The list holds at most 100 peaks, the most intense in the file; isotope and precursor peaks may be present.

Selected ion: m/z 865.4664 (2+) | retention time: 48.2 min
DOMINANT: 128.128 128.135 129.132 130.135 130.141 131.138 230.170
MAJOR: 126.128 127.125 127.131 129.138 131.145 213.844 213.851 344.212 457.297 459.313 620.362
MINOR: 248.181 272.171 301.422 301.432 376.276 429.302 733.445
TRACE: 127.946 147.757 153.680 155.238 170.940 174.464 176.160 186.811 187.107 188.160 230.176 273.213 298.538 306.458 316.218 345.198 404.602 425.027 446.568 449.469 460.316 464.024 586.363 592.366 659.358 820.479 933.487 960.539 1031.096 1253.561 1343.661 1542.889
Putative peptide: (+229.16)-NLYISSANDM(+15.99)K(+229.16)
Probability: 99%
Modifications: a TMT 6/10/11-plex tag on the N-terminus, oxidation on M10 and a TMT 6/10/11-plex tag on K11
Formula: C69[13C]8H126N16[15N]2O24S
Monoisotopic mass: 1728.9122 Da
Precursor mass error: +3.5 ppm
Share of listed intensity explained: 78%
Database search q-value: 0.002
Protein match: FERM and PDZ domain-containing protein 4 (Frmpd4, A2AFR3)
Location: 687-697
Organism: Mus musculus
Fragment matches:
  130.14 reporter ion
  230.17 whole tag
  128.13 reporter ion
  130.14 reporter ion
  131.14 reporter ion
  129.13 reporter ion
  128.14 reporter ion
  127.13 reporter ion
  131.15 reporter ion
  127.13 reporter ion
  126.13 reporter ion
  129.14 reporter ion
  344.21 b1
  620.36 b3
  459.31 y2-64
  457.30 b2
  429.30 a2
  376.28 y1
  733.45 b4
  592.37 a3
  316.22 a1
  933.49 y7-64
  460.32 y2-64 13C
  960.54 b7-18
  820.48 b5

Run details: Source organism: Mus musculus. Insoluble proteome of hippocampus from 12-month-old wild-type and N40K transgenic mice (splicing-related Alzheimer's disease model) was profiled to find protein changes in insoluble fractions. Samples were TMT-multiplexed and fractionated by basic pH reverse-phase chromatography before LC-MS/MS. Experimental condition: run type: fraction series; material: hippocampus; time: 12 months of age; extract: RIPA-insoluble fraction (8 M urea, 2% SDS); tmt mix: wild type and N40K transgenic; fraction: 15. Enzyme: trypsin. The instrument was Q Exactive HF, and the fragmentation method was HCD.